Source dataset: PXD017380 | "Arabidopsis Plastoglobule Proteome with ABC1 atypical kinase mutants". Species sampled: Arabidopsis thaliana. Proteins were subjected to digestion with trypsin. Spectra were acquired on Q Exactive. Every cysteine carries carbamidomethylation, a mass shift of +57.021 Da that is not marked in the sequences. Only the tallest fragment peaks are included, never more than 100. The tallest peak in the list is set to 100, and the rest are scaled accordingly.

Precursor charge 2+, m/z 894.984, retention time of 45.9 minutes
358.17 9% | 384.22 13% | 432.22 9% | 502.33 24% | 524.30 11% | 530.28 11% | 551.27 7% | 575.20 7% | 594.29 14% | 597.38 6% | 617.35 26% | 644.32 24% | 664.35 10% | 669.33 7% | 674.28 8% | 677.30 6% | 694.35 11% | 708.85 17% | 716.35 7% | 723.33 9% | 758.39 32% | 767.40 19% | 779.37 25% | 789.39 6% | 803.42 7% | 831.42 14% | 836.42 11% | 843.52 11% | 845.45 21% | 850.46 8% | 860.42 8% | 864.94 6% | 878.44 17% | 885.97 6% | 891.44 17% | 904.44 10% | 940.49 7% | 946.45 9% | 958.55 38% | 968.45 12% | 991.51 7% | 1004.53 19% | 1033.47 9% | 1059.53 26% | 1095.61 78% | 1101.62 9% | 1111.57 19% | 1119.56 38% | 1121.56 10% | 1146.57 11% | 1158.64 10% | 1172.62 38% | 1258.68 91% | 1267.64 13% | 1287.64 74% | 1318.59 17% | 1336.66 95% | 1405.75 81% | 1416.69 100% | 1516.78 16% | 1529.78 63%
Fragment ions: b4 (384.22), y4 (502.33), y5 (617.35), b11^2 (644.32), b6 (694.35), b12^2 (708.85), y12-H2O^2 (758.39), y12^2 (767.40), b7 (831.42), y7 (843.52), y14^2 (845.45), parent-H2O^2 (885.97), b8 (946.45), y8 (958.55), b9 (1059.53), y9 (1095.61), b10 (1172.62), y10 (1258.68), b11 (1287.64), y11 (1405.75), b12 (1416.69), y12-NH3 (1516.78), b13 (1529.78)
Best match: VGVQFYHDLIDELLK (very strong, 99%)
PTMs: none | Elemental formula: C84H129N19O24 | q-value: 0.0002 | Neutral mass: 1787.953 Da | Order taken from the database: G2-V3, L14-K15